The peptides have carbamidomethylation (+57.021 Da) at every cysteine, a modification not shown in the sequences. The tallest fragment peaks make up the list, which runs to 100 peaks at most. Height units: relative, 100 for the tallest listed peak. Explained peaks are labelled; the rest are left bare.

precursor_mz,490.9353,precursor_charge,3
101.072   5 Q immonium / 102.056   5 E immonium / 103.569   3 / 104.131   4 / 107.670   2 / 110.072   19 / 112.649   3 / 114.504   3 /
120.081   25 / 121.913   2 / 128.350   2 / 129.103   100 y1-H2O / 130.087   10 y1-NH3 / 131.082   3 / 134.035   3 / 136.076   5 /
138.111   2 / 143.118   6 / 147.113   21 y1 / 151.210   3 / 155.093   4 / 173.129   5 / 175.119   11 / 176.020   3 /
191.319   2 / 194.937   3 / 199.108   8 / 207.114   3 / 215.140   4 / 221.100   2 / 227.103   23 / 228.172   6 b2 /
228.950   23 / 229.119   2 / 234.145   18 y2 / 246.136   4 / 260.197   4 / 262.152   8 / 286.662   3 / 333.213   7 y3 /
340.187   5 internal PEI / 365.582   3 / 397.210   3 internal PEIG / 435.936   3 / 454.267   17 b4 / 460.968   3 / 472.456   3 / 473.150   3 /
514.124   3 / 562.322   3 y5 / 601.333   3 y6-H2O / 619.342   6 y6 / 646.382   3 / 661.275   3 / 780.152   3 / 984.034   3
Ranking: {"KVPEIGNNGTQVSK": "99%"}
Modifications: none; Chemical formula: C62H107N19O22; Monoisotopic mass: 1469.7838 Da; Mass error: +0.2 ppm; Cleavages seen: 7 of 13; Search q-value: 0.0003; Neutral mass: 1469.784 Da; Residues whose order the peaks leave open: K1-V2, P3-E4, I5-N8, T10-Q11

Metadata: Sample from Mus musculus. The proteins underwent trypsin digestion. MS used: Q Exactive HF. Charge deconvolution was applied to those fragments whose charge was readable.